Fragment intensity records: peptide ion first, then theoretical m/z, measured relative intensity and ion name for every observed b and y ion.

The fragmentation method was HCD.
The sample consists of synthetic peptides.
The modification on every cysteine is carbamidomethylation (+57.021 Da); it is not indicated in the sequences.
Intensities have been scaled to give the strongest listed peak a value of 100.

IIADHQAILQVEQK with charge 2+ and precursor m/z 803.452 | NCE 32
147.11 | 36 = y1; 227.18 | 43 = b2; 275.17 | 52 = y2; 298.21 | 10 = b3; 375.20 | 2 = b7^2;
404.21 | 38 = y3; 413.24 | 7 = b4; 431.74 | 7 = b8^2; 488.28 | 7 = b9^2; 503.28 | 43 = y4;
550.30 | 36 = b5; 552.31 | 19 = b10^2; 597.34 | 48 = y10^2; 601.85 | 5 = b11^2; 631.34 | 26 = y5;
654.85 | 17 = y11^2; 678.36 | 64 = b6; 690.37 | 48 = y12^2; 744.43 | 55 = y6; 746.91 | 24 = y13^2;
749.39 | 100 = b7; 857.51 | 24 = y7; 862.48 | 95 = b8; 928.55 | 57 = y8; 975.56 | 50 = b9;
1056.60 | 33 = y9; 1103.62 | 48 = b10; 1193.66 | 14 = y10; 1202.69 | 19 = b11; 1308.69 | 10 = y11;
1331.73 | 24 = b12; 1379.73 | 21 = y12; 1459.79 | 5 = b13

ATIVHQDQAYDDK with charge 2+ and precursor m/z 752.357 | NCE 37
147.11 | 46 = y1; 173.09 | 27 = b2; 262.14 | 100 = y2; 286.18 | 22 = b3; 377.17 | 39 = y3;
385.24 | 8 = b4; 447.23 | 2 = b8^2; 522.30 | 20 = b5; 540.23 | 31 = y4; 560.24 | 39 = y9^2;
609.77 | 4 = y10^2; 611.27 | 22 = y5; 650.36 | 12 = b6; 666.31 | 2 = y11^2; 679.30 | 9 = b12^2;
716.84 | 2 = y12^2; 739.33 | 17 = y6; 765.39 | 14 = b7; 854.35 | 34 = y7; 893.45 | 14 = b8;
964.48 | 12 = b9; 982.41 | 26 = y8; 1119.47 | 40 = y9; 1127.55 | 3 = b10; 1218.54 | 11 = y10;
1242.57 | 4 = b11; 1331.62 | 2 = y11; 1357.60 | 1 = b12

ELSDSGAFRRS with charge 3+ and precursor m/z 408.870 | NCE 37
106.05 | 11 = y1; 243.13 | 1 = b2; 262.15 | 5 = y2; 318.68 | 2 = y5^2; 330.17 | 2 = b3;
347.19 | 58 = y6^2; 390.71 | 100 = y7^2; 418.25 | 2 = y3; 448.22 | 58 = y8^2; 491.74 | 59 = y9^2;
693.38 | 1 = y6; 780.41 | 1 = y7

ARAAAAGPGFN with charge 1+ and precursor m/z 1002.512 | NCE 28
228.15 | 19 = b2; 280.13 | 7 = y2; 299.18 | 7 = b3; 370.22 | 14 = b4; 434.20 | 73 = y4;
441.26 | 16 = b5; 491.22 | 100 = y5; 512.29 | 34 = b6; 562.26 | 38 = y6; 569.32 | 38 = b7;
633.30 | 11 = y7; 723.39 | 7 = b9; 775.37 | 9 = y9; 870.46 | 90 = b10

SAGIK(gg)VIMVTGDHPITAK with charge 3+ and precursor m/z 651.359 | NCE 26
147.11 | 19 = y1; 159.08 | 21 = b2; 216.10 | 26 = b3; 218.15 | 4 = y2; 319.20 | 9 = y3;
329.18 | 10 = b4; 333.70 | 7 = y6^2; 335.70 | 4 = b6^2; 419.72 | 6 = y8^2; 457.76 | 4 = b8^2;
470.25 | 31 = y9^2; 519.78 | 10 = y10^2; 529.33 | 30 = y5; 557.82 | 6 = b10^2; 571.32 | 17 = b5;
585.30 | 36 = y11^2; 586.33 | 6 = b11^2; 641.84 | 44 = y12^2; 666.39 | 9 = y6; 670.39 | 33 = b6;
691.38 | 51 = y13^2; 712.37 | 10 = b13^2; 781.42 | 9 = y7; 783.47 | 17 = b7; 812.45 | 100 = y14^2;
817.44 | 4 = b15^2; 838.44 | 34 = y8; 867.96 | 7 = b16^2; 868.99 | 10 = y15^2; 897.50 | 56 = y16^2;
903.48 | 6 = b17^2; 914.51 | 21 = b8; 939.49 | 57 = y9; 1013.58 | 7 = b9; 1038.56 | 24 = y10;
1169.60 | 17 = y11; 1282.68 | 10 = y12

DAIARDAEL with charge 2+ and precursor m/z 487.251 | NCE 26
132.10 | 37 = y1; 187.07 | 31 = b2; 261.14 | 3 = y2; 300.16 | 14 = b3; 357.18 | 2 = b7^2;
371.19 | 2 = b4; 394.22 | 18 = y7^2; 421.70 | 3 = b8^2; 527.29 | 7 = b5; 603.31 | 13 = y5;
642.32 | 4 = b6; 674.35 | 100 = y6; 713.36 | 24 = b7; 787.43 | 50 = y7; 842.40 | 75 = b8

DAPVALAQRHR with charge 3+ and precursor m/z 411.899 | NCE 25
175.12 | 5 = y1; 187.07 | 11 = b2; 390.73 | 3 = y6^2; 426.25 | 49 = y7^2; 475.79 | 35 = y8^2;
524.31 | 100 = y9^2

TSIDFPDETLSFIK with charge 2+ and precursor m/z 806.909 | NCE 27
147.11 | 3 = y1; 189.09 | 18 = b2; 260.20 | 3 = y2; 302.17 | 3 = b3; 407.27 | 3 = y3;
417.20 | 26 = b4; 494.30 | 7 = y4; 525.28 | 9 = y9^2; 564.27 | 7 = b5; 598.81 | 14 = y10^2;
607.38 | 2 = y5; 708.43 | 3 = y6; 712.87 | 3 = y12^2; 837.47 | 3 = y7; 952.50 | 5 = y8;
1049.55 | 100 = y9; 1196.62 | 19 = y10; 1311.65 | 27 = y11; 1424.73 | 4 = y12